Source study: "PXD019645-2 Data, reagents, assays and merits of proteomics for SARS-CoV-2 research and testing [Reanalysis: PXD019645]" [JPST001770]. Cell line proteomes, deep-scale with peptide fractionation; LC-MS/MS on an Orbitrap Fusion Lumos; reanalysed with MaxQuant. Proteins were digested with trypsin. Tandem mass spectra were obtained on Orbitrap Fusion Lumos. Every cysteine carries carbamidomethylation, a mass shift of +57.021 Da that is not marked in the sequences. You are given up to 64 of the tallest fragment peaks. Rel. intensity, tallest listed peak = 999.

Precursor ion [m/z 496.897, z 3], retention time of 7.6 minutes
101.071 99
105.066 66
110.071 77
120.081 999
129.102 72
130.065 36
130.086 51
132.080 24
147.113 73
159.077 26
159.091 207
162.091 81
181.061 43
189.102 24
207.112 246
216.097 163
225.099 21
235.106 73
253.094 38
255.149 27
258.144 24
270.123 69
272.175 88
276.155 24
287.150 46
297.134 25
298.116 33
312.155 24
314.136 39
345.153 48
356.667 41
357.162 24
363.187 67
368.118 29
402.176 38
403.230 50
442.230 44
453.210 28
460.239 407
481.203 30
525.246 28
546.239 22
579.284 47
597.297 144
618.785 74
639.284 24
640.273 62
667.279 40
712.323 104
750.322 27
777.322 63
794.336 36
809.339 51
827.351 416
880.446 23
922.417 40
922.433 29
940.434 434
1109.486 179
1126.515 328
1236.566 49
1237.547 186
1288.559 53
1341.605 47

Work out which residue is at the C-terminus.
Residue: lysine (K).

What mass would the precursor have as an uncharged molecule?
Result 1487.669 Da; calc: (m/z − 1.00728) × 3.

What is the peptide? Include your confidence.
FSQWLDDHPSEK
Match confidence: almost certain, 99%

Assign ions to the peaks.
147.113 → y1+ +K
276.155 → y2+ +E
363.187 → y3+ +S
460.239 → y4+ +P
597.297 → y5+ +H
712.323 → y6+ +D
356.667 → y6++
827.351 → y7+ +D
940.434 → y8+ +L
1341.605 → y11+ +SQW
235.106 → b2+ +FS
129.102 → y1-H2O+
130.086 → y1-NH3+
258.144 → y2-H2O+
442.230 → y4-H2O+
579.284 → y5-H2O+
809.339 → y7-H2O+
922.433 → y8-H2O+
1236.566 → y10-H2O+
1237.547 → y10-NH3+
618.785 → y10-H2O++
345.153 → b3-H2O+
207.112 → a2+
216.097 → int SQ
225.099 → int DH-CO
253.094 → int DH
314.136 → int PSE
368.118 → int DDH
402.176 → int SQW
481.203 → int LDDH
101.071 → Imm-Q
110.071 → Imm-H
120.081 → Imm-F
159.091 → Imm-W

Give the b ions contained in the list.
b2.

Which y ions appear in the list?
y1, y2, y3, y4, y5, y6, y7, y8 and y11.

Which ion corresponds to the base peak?
The ion Imm-F gives the peak at m/z 120.081; it corresponds to the immonium ion of phenylalanine.